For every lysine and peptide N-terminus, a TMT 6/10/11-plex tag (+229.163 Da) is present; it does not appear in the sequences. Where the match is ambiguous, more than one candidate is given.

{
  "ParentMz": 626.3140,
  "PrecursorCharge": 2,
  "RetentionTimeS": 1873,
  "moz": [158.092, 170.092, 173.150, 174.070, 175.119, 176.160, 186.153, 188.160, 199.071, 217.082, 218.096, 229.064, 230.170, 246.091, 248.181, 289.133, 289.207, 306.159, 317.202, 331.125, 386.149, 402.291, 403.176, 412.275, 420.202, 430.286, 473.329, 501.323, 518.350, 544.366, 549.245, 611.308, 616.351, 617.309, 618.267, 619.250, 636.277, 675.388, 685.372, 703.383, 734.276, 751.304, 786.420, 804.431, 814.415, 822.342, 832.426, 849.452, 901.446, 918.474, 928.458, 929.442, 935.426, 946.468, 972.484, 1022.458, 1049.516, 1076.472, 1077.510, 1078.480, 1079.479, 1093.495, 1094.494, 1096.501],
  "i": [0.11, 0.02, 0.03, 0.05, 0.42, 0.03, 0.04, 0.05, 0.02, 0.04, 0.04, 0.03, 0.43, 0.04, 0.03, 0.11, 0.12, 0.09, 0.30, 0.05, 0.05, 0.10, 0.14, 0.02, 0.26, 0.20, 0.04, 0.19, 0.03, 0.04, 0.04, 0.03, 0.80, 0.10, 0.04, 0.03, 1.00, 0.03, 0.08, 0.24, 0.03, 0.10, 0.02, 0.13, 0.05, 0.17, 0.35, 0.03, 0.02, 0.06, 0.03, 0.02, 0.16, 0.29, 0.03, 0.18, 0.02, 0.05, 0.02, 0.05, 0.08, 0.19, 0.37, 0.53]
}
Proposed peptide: SLADSENMR
Match confidence: 0.99
Matched intensity: 77%; Backbone bonds with an ion: 8 of 8; Order not fixed by the main ion series: none
Ion assignments:
y1-NH3 158.09
y1 175.12
SE-H2O internal 199.07
SE internal 217.08
NM-CO internal 218.10
intact tag 230.17
NM internal 246.09
y2-NH3 289.13
a1 289.21
y2 306.16
b1 317.20
SEN internal 331.13
a2 402.29
y3-NH3 403.18
b2-H2O 412.28
y3 420.20
b2 430.29
a3 473.33
b3 501.32
y4 549.25
b4 616.35
parent-H2O^2 617.31
y5-H2O 618.27
y5-NH3 619.25
y5 636.28
a5 675.39
b5-H2O 685.37
b5 703.38
y6-NH3 734.28
y6 751.30
a6 804.43
b6-H2O 814.42
y7 822.34
b6 832.43
a7 918.47
b7-H2O 928.46
b7-NH3 929.44
y8 935.43
b7 946.47
a8 1049.52
b8 1077.51

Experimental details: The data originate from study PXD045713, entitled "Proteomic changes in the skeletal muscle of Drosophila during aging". The sample material stems from Drosophila melanogaster. Sample details: run type: fraction series; strain: w1118; material: thorax (skeletal muscle), male; mixed conditions: age 1 week and 8 weeks; fraction: 6. Cleavage enzyme: trypsin. Acquired on Orbitrap Fusion with HCD.